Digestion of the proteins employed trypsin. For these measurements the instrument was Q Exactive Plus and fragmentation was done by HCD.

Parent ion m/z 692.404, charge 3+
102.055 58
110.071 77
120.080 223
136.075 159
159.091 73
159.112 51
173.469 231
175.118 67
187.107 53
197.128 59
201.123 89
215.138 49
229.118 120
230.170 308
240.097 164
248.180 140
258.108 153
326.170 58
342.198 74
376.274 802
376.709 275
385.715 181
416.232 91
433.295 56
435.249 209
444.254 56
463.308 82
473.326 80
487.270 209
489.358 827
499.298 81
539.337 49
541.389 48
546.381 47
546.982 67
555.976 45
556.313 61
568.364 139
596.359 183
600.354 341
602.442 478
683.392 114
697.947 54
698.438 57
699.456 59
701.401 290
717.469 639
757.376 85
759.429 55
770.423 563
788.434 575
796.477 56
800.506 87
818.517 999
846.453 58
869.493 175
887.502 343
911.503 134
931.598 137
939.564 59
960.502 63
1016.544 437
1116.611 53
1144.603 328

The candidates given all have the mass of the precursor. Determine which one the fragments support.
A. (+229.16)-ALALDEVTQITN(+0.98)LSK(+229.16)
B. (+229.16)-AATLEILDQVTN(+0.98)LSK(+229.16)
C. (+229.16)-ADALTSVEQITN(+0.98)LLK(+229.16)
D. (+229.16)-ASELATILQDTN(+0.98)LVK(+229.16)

(C)
Matched fragment ions of the b and y series: 2 for A, 2 for B, 14 for C and 2 for D.

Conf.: 99%
Interpreted peaks:
immonium E 102.06
SV-28 internal 159.11
SV internal 187.11
LT-18 internal 197.13
VE-28 internal 201.12
LT internal 215.14
VE internal 229.12
cleaved tag 230.17
EQ-18 internal 240.10
EQ internal 258.11
y1 376.27
b2 416.23
b3 487.27
y2 489.36
b4 600.35
y3 602.44
b5-18 683.39
y4-18 699.46
b5 701.40
y4 717.47
b6-18 770.42
b6 788.43
y5-18 800.51
y5 818.52
b7-18 869.49
b7 887.50
y6 931.60
b8 1016.54
a9 1116.61
b9 1144.60